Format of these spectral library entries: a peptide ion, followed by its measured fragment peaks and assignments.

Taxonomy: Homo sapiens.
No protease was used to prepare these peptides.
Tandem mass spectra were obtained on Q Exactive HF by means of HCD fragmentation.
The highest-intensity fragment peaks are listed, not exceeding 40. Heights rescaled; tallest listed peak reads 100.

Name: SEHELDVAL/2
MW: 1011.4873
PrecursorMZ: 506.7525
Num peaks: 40
70.066 7
72.082 30 immonium V
84.045 5 immonium E-H2O
84.081 3
86.097 91 immonium L/I
87.045 4
102.055 11 immonium E
106.050 10
110.072 8 immonium H
120.081 6
129.103 6
132.102 100 y1
136.076 30
143.118 6 internal VA-CO
157.134 9
171.113 3 internal VA
185.129 4 y2-H2O
187.108 4
189.124 4
199.181 4
203.139 37 y2
211.656 8
217.083 11 b2
219.134 4
267.109 9 internal EH
295.165 4
336.130 4 b3-H2O
354.141 13 b3
356.151 7 b6 2+
383.175 4
391.689 8
483.184 22 b4
495.221 11 internal HELD
596.268 14 b5
693.285 5 b6-H2O
711.295 58 b6
782.381 6
792.354 4 b7-H2O
810.364 25 b7
881.402 8 b8
Posterior probability: 99%

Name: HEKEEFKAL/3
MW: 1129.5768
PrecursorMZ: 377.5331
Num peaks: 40
84.045 13 immonium E-H2O
84.081 31 immonium K-NH3
86.097 100 immonium L/I
102.056 19 immonium E
110.072 68 immonium H
120.081 14 immonium F
129.103 93
132.102 39 y1
146.081 10
170.154 12
173.092 9
203.139 8 y2
211.500 8
211.513 9
239.114 8 a2
248.630 7
249.099 8 b2-H2O
253.622 9 b4-H2O 2+
262.627 10 b4 2+
267.109 26 b2
276.171 11 internal FK
324.493 6
334.186 6
348.172 6
359.065 6
359.203 9
362.198 21
386.686 6
450.679 6
464.730 18 b7 2+
465.263 7
468.258 10
470.237 9
483.282 6
487.263 12
491.244 6 b8-H2O 2+
500.250 11 b8 2+
509.254 17
532.255 14
800.356 12 b6
Posterior probability: 99%

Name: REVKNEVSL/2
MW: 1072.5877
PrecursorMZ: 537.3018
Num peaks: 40
84.082 14 immonium K-NH3
86.097 23 immonium L/I
110.072 8
129.102 31
132.102 12 y1
149.045 24
167.056 29
201.123 10 y2-H2O
213.124 19
219.134 37 y2
244.093 10
281.051 21
299.062 98
325.187 9
345.976 9
357.226 8 a3
359.028 10
360.029 16
364.706 11
378.704 31 b6 2+
385.220 23 b3
405.235 8
405.727 29
413.214 8
414.241 100
415.037 16
416.038 52
419.724 18 b7-NH3 2+
422.220 9
428.238 44 b7 2+
449.244 11
457.757 20
471.754 14 b8 2+
480.760 14
504.109 12
513.314 17 b4
519.294 10
528.298 10 precursor-H2O 2+
756.400 21 b6
855.470 16 b7
Posterior probability: 99%

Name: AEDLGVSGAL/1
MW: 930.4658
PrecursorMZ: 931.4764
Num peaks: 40
70.066 20
72.082 20 immonium V
129.103 12
201.088 26 b2
211.541 49
216.098 30 internal SGA
228.135 13
244.129 12 internal GVS
270.182 22 internal LGV
286.140 24 internal DLG
301.164 15
315.168 17 internal VSGA
316.114 100 b3
344.194 21
347.194 20 y4
357.178 15
357.214 25 internal LGVS
370.162 22
372.188 47
373.136 13
385.208 28 internal DLGV
397.172 15
401.205 15 a4
415.184 17 internal EDLG
429.199 21 b4
442.159 19
456.248 18
458.226 27 a5
468.210 16 b5-H2O
472.205 14
483.248 15
486.220 66 b5
514.251 13
539.284 12
540.268 30
555.245 17
557.295 40 a6
567.278 15 b6-H2O
585.292 53 b6
711.332 13 b8-H2O
Posterior probability: 99%